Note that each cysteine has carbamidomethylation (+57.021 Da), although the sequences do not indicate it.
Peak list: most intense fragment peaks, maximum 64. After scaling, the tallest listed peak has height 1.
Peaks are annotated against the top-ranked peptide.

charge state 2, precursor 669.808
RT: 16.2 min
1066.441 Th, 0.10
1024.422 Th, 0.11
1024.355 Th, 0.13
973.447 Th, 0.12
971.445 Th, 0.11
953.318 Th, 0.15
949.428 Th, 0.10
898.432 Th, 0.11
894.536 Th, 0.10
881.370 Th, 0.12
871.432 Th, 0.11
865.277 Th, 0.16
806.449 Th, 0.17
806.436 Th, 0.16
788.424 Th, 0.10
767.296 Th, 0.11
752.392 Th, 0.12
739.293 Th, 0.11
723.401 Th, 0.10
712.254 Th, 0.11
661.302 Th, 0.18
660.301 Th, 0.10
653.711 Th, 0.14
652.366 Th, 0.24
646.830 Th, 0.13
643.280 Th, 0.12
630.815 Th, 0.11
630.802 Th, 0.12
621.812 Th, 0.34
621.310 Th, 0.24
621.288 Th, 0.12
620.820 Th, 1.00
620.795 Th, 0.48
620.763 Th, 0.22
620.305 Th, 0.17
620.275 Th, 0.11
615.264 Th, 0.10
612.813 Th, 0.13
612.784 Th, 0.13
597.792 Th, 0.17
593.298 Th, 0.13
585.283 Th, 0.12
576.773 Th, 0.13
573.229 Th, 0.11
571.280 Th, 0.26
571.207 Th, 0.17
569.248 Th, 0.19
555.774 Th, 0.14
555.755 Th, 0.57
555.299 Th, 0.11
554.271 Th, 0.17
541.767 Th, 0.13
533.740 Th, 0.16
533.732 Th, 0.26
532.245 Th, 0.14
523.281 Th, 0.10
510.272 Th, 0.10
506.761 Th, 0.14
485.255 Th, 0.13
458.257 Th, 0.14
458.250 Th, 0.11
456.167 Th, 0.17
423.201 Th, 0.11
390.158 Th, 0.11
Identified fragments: {"458.257": "y4", "652.366": "y6", "806.436": "y8", "973.447": "y9", "555.755": "y10++", "620.275": "y11++", "881.370": "b8", "788.424": "y8-H2O", "506.761": "y10-H3PO4++", "571.280": "y11-H3PO4++", "532.245": "b5-H3PO4", "620.820": "prec-H3PO4++", "661.302": "prec-NH3++"}
Top candidate: VEHS(ph)PGPPPVDK
Estimated confidence: 99%
PTMs: phosphorylation on S4; Chemical formula: C56H88N15O21P; Intensity explained: 31%; Protein match: YY1-associated protein 1 (YY1AP1, Q9H869); Organism: Homo sapiens

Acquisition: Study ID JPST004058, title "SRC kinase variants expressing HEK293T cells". This one is from Homo sapiens. Sample conditions: strain: HEK293T; material: cell lysate; extract: TiO2 phosphopeptide enrichment. Cleavage enzyme: trypsin.